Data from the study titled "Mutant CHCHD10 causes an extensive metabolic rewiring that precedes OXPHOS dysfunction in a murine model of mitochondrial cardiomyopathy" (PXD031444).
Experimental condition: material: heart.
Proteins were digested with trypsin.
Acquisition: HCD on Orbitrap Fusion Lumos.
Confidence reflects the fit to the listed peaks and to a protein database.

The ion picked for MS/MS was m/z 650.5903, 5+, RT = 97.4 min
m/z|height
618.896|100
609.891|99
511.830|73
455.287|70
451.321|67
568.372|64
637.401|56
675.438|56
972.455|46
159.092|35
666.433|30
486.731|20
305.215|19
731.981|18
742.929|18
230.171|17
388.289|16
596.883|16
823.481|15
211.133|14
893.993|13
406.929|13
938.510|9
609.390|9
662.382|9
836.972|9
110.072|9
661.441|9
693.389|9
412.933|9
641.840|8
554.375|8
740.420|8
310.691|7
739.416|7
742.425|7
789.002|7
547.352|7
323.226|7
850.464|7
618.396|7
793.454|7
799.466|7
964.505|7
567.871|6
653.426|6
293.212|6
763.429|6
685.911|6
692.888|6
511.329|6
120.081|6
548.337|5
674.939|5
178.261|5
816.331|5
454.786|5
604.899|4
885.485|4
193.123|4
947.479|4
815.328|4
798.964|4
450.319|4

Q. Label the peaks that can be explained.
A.
ion	m/z
Imm-W	159.092
cleaved tag	305.215
y2-NH3 2+	310.691
y1	451.321
b3 2+	455.287
b4 2+	511.830
internal NK[TMTpro]	547.352
internal K[TMTpro]D	548.337
b5 2+	568.372
b6-H2O 2+	609.891
b6 2+	618.896
y2	637.401
internal NK[TMTpro]D	662.382
b7-H2O 2+	666.433
b7 2+	675.438
y5 2+	685.911
b8 2+	731.981
y6 2+	742.929
internal TNK[TMTpro]D	763.429
b9 2+	789.002
y7 2+	793.454
y3	823.481
y8 2+	836.972
y9-NH3 2+	885.485
y9 2+	893.993
y4	938.510

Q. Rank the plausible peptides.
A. [TMTpro]-K[TMTpro]GDILTLLNSTNK[TMTpro]DWWK[TMTpro]
How sure: 0.99